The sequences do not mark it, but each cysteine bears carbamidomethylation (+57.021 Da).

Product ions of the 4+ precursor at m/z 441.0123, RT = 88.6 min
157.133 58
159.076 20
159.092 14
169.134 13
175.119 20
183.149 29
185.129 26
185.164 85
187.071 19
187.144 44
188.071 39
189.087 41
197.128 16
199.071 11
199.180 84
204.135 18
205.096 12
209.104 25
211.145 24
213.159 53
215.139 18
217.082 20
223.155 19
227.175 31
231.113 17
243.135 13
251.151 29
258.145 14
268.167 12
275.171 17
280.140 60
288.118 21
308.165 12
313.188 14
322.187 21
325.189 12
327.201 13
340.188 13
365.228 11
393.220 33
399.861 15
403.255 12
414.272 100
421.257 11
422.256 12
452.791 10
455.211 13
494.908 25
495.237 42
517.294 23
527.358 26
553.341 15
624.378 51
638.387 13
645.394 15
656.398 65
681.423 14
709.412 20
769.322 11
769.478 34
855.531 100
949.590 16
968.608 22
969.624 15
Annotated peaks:
ion	m/z
y2 +QK	275.171
y4 +LE	517.294
y5 +K	645.394
y7 +PI	855.531
y8 +L	968.608
y9 2+ +H	553.341
y11 2+ +AA	624.378
b2 +LA	185.129
y2-NH3	258.145
a2	157.133
What it could be: {"LADTIAAHLPIKLEQK": "very high, 99%"}
Modified residues: none
Elemental formula: C80H137N21O23
Monoisotopic mass: 1760.0196 Da
Share of listed intensity explained: 20%
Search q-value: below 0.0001
From protein: Lon protease (lon, Q1LM64)
Position in protein: 168-183
Protein's organism: Cupriavidus metallidurans
Probably mixed in: LLEIPLGK [z=2] - y2 204.135, b2 227.175, y4 414.272, y5 527.358, y6 656.398, y7 769.478

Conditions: Derived from Cupriavidus metallidurans CH34. Sample conditions: medium: Tris-buffered mineral salt medium with sodium gluconate. The proteins were cleaved with trypsin. Instrument = Orbitrap Exploris 480; fragmentation = HCD.